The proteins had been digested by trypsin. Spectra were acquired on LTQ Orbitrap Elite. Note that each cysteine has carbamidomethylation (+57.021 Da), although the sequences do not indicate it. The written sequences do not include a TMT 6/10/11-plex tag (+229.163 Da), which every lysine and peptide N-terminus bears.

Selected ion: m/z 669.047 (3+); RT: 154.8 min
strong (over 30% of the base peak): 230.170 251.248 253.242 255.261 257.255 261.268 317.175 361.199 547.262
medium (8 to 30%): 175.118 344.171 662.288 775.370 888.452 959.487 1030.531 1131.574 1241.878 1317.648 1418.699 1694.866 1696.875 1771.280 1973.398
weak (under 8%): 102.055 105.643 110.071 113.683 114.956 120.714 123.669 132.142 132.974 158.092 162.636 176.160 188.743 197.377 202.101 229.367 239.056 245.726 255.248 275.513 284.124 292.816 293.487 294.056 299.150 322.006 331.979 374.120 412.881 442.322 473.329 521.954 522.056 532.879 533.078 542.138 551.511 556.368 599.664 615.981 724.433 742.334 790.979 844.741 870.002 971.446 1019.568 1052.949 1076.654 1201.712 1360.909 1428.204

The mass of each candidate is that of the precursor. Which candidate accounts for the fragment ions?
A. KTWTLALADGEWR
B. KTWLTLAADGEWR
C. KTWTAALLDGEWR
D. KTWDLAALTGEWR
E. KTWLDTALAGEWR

Best fit: C
b and y ion matches: 8 for A, 7 for B, 11 for C, 6 for D and 6 for E.

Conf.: secure, 99%
Labelled peaks:
* 102.055 = Imm-E
* 158.092 = y1-NH3
* 175.118 = y1
* 230.170 = cleaved tag
* 344.171 = y2-NH3
* 361.199 = y2
* 547.262 = y4
* 662.288 = y5
* 775.370 = y6
* 888.452 = y7
* 959.487 = y8
* 1030.531 = y9
* 1131.574 = y10
* 1317.648 = y11
* 1418.699 = y12